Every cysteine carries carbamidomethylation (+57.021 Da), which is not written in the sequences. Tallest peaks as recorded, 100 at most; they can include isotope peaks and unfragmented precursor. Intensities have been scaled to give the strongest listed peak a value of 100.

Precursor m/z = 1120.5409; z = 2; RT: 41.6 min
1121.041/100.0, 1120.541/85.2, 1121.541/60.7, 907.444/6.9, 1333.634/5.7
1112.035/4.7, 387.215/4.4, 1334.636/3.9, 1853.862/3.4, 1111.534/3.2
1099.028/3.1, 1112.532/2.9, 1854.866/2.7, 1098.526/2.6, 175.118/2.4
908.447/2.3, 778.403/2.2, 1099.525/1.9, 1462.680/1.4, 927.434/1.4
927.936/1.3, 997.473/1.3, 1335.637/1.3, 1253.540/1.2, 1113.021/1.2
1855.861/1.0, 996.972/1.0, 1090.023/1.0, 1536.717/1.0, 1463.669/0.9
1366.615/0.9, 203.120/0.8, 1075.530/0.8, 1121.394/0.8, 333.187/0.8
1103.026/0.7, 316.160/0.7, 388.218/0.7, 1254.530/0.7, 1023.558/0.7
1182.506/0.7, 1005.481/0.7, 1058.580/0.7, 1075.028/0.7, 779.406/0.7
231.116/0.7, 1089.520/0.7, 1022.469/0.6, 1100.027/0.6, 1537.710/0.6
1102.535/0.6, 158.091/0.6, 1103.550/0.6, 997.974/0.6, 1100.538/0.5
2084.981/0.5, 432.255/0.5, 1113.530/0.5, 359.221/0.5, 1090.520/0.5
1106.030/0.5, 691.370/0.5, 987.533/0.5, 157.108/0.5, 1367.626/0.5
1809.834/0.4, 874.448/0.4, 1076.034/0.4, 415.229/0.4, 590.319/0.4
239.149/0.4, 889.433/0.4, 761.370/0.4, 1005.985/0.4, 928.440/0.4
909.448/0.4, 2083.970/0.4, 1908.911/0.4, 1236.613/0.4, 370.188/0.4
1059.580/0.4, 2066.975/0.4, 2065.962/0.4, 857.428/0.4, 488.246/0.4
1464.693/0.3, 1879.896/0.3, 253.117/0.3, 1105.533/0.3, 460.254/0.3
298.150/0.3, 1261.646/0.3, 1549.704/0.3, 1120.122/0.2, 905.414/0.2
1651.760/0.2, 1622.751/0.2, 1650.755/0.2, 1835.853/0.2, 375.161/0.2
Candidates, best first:
#1 MVRPGYGLLACDESTGTVGTR 99%
Chemical formula: C93H154N28O32S2 | Theoretical neutral mass: 2239.0725 Da | Precursor mass error: -2.4 ppm | Share of listed intensity explained: 93% | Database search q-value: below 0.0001 | Protein: fructose-bisphosphate aldolase (PTTT1_LOCUS32960, A0A8J9X6Q1) | Position in protein: 60-80 | Species: Phaeodactylum tricornutum | Order not shown by the fragments: M1-V2, P4-Y6, G16-T17, G19-T20
Fragment assignments: y1-18 157.11, y1-17 158.09, y1 175.12, a2 203.12, b2 231.12, y3-17 316.16, y3 333.19, a3 359.22, b3-17 370.19, internal-PGYG 375.16, b3 387.22, b3 isotope 388.22, y4-17 415.23, y4 432.26, internal-PGYGL 488.25, y6 590.32, y7 691.37, b7 761.37, y8 778.40, y8 isotope 779.41, b8-17 857.43, b8 874.45, y9-18 889.43, y9 907.44, y9 isotope 908.45, y9 2nd isotope 909.45, y18^2+ 927.43, y18^2+ isotope 927.94, y18^2+ 2nd isotope 928.44, b9 987.53, y19-17^2+ 996.97, y19-17^2+ isotope 997.47, y19-17^2+ 2nd isotope 997.97, y19^2+ 1005.48, y19^2+ isotope 1005.99, y10 1022.47, b10 1058.58, b10 isotope 1059.58, p-18^2+ 1111.53, p-18^2+ isotope 1112.04, p-18^2+ 2nd isotope 1112.53, p^2+ 1120.54, p^2+ isotope 1121.04, p^2+ 2nd isotope 1121.54, y11 1182.51, y12 1253.54, b12 1333.63, b12 isotope 1334.64, b12 2nd isotope 1335.64, y13 1366.62, y13 isotope 1367.63, b13 1462.68, y15 1536.72, y15 isotope 1537.71, b14 1549.70, a15 1622.75, b15 1650.76, b15 isotope 1651.76, y18-18 1835.85, y18 1853.86, y18 isotope 1854.87, y18 2nd isotope 1855.86, b20 2065.96, b20 isotope 2066.98

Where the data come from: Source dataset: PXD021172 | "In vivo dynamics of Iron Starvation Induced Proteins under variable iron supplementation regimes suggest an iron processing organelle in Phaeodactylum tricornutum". The sample was prepared from Phaeodactylum tricornutum. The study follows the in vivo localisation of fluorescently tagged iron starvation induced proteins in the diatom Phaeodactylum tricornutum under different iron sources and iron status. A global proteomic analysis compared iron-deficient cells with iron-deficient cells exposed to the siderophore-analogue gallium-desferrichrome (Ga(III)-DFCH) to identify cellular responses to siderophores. Recorded for this sample: material: cells. Enzyme: trypsin. The peptides were measured on Q Exactive Plus.